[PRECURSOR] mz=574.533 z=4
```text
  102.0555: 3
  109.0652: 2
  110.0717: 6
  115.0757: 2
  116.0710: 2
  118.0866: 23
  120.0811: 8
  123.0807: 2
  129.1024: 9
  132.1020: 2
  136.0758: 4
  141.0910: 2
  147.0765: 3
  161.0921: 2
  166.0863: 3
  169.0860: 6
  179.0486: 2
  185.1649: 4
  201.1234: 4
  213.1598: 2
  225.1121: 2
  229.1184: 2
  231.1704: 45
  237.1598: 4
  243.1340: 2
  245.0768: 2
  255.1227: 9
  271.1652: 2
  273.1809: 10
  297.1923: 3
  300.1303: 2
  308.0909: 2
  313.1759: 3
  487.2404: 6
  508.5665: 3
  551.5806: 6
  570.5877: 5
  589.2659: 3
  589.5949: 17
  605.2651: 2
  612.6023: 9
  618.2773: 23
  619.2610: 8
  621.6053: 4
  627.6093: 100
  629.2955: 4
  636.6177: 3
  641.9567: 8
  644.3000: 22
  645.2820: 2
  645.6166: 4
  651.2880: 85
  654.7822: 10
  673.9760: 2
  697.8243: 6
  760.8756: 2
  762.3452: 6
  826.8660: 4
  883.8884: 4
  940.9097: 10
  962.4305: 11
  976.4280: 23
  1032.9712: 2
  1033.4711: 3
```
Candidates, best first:
#1 DLGRSDAREGAEHEEGGNAILV (confidence 0.99)
Modified residues: none | Share of listed intensity explained: 67% | Protein: Peptidyl-glycine alpha-amidating monooxygenase (Pam, P97467) | Organism: Mus musculus | Stretches of unproven order: D1-L2, G3-D6, A7-E12
Identified fragments: {"y1": 118.0866, "y2": 231.1704, "b2": 229.1184, "b6": 644.3000, "b12^2+": 629.2955, "b13^2+": 697.8243, "b14^2+": 762.3452, "b14^3+": 508.5665, "b15^2+": 826.8660, "b15^3+": 551.5806, "b16^3+": 570.5877, "b17^2+": 883.8884, "b17^3+": 589.5949, "b18^2+": 940.9097, "b18^3+": 627.6093, "b19^2+": 976.4280, "b19^3+": 651.2880, "b20^2+": 1032.9712, "y2-18": 213.1598, "a2": 201.1234, "int(GGNA)": 300.1303, "immonium E": 102.0555, "immonium H": 110.0717, "b20^2+ M+1": 1033.4711}

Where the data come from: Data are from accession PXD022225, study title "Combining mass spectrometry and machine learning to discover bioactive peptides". Taxonomy: Mus musculus. Conditions of this sample: material: brain; strain: C57BL/KS; genotype: Lepr db/+; health: lean control; time: age 15 weeks. Note that the peptides were measured with no protease digestion. The technique used to fragment the peptides was HCD.